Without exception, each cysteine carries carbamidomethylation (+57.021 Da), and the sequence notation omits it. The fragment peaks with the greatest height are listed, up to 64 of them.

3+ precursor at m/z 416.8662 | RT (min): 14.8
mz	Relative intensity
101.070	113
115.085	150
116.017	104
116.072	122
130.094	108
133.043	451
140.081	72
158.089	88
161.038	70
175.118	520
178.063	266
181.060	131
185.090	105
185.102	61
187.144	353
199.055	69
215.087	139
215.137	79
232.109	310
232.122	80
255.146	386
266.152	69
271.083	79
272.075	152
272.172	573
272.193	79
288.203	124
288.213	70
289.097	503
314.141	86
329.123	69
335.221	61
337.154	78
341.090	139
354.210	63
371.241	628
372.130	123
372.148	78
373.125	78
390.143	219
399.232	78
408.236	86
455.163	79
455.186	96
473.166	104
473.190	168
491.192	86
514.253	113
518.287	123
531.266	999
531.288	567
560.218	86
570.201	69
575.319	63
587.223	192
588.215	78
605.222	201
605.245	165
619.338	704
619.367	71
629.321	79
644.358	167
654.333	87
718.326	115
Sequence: CQTTNICVPR - 99%
Modifications: only the fixed ones; Elemental formula: C49H85N17O17S2; Mass error: +1.4 ppm; Bond coverage: 8 of 9; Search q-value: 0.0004; Observed mass: 1247.577 Da
Identified fragments: imm Q = 101.070, a1 = 133.043, y1 = 175.118, y2-NH3 = 255.146, b2-H2O = 271.083, b2-NH3 = 272.075, y2 = 272.172, b2 = 289.097, y3-NH3 = 354.210, y3 = 371.241, b3-H2O = 372.130, b3 = 390.143, b4-H2O = 473.190, b4 = 491.192, y4-NH3 = 514.253, y4 = 531.266, b5-H2O = 587.223, b5-NH3 = 588.215, b5 = 605.245, y5 = 644.358, b6 = 718.326

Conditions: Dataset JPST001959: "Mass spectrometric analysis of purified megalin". The biological source of the sample is Rattus rattus. Megalin was purified from rat tissue and analysed by mass spectrometry to identify co-purified proteins that may be endogenous ligands. The study consists of a single run of the purified megalin preparation. Conditions of this sample: extract: purified megalin with co-purified proteins. The sample was digested using trypsin. Acquisition was done on TripleTOF 5600.